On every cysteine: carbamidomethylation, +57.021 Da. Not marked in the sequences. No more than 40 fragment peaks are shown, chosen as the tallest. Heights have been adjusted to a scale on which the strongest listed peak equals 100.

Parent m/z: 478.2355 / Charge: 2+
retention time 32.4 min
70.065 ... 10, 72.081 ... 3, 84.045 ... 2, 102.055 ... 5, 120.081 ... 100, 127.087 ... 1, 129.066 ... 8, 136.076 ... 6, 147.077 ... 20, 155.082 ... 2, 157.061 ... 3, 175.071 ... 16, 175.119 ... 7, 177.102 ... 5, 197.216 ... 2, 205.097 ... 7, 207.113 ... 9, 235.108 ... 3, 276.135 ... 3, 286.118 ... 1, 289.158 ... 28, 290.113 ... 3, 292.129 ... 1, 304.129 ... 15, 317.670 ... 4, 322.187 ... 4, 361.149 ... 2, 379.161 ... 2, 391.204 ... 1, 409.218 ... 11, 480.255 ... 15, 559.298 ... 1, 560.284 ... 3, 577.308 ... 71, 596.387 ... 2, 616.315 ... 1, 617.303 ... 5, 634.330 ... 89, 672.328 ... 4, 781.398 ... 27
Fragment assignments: imm. F at 120.081, y6 at 634.330, y5 at 577.308, y5 2+ at 289.158, y7 at 781.398, a2 at 147.077, b2 at 175.071, b3-H2O at 304.129, y4 at 480.255, y3 at 409.218, imm. P at 70.065, int. SF-CO at 207.113, y1 at 175.119, int. FG at 205.097, int. FG-CO at 177.102, y6-NH3 at 617.303, y6 2+ at 317.670, y2 at 322.187, int. SF at 235.108, b2-H2O at 157.061, y5-NH3 at 560.284, b4 at 379.161, int. GP at 155.082, b4-H2O at 361.149, y6-H2O at 616.315, int. SFG at 292.129, y5-H2O at 559.298, y7 2+ at 391.204, int. GP-CO at 127.087
Proposed peptides:
- SSFGPASFR (very strong)
Mass error: +0.5 ppm
Matched intensity: 92%
Backbone bonds with an ion: 7 of 8
Cleavage: one end was not made by the enzyme
Order taken from the database: none

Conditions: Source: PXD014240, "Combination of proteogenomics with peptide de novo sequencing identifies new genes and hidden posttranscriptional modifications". The sample was obtained from Sordaria macrospora. Sample conditions: strain: R19027 (wild type); genotype: wild type; genome: PRJNA391581; material: mycelium; time: 7 days; medium: BMM liquid medium; method: trypsin digestion, pH 8. Digestion protease: trypsin.